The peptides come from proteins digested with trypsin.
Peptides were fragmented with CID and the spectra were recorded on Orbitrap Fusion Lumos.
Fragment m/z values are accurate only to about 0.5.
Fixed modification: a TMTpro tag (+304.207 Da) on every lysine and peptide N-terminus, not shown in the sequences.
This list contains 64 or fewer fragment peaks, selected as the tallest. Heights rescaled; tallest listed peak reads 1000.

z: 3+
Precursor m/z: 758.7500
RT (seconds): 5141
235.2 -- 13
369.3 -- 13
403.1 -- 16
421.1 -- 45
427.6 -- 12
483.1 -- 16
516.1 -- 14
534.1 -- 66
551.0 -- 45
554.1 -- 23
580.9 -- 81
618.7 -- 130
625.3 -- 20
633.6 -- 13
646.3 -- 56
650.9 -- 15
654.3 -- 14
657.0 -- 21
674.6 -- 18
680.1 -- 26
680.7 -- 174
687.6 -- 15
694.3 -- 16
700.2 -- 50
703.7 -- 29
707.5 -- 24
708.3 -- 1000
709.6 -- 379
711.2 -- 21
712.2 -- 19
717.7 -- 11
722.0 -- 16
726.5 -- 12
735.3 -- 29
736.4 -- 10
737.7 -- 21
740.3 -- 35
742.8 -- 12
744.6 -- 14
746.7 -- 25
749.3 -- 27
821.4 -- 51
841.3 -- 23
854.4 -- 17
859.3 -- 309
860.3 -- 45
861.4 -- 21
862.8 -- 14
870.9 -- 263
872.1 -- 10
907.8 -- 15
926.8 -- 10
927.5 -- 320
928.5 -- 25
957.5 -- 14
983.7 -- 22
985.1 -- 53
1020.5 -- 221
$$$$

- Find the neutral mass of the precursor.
  Take the m/z, subtract 1.00728, multiply what remains by 3, and you get 2273.228 Da.

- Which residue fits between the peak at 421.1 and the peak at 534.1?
  The spacing of 113.0 matches leucine or isoleucine (L/I), whose residue mass is 113.1.

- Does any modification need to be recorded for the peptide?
  No, none.

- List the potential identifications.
  TFTVTEKPEVIDASE, very strong

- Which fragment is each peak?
  421.1: y4 | 534.1: y5 | 646.3: y9++ | 708.3: b7++ | 735.3: b4-H2O | 736.4: b4-H2O M+1 | 821.4: b9++ | 841.3: y8-H2O | 859.3: y8 | 860.3: y8 M+1 | 870.9: b10++ | 927.5: b11++ | 985.1: b12++ | 1020.5: b13++

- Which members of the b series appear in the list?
  b7, b9, b10, b11, b12 and b13.

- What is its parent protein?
  Immunoglobulin G-binding protein G (spg, P06654, Streptococcus sp.), residues 277 to 291.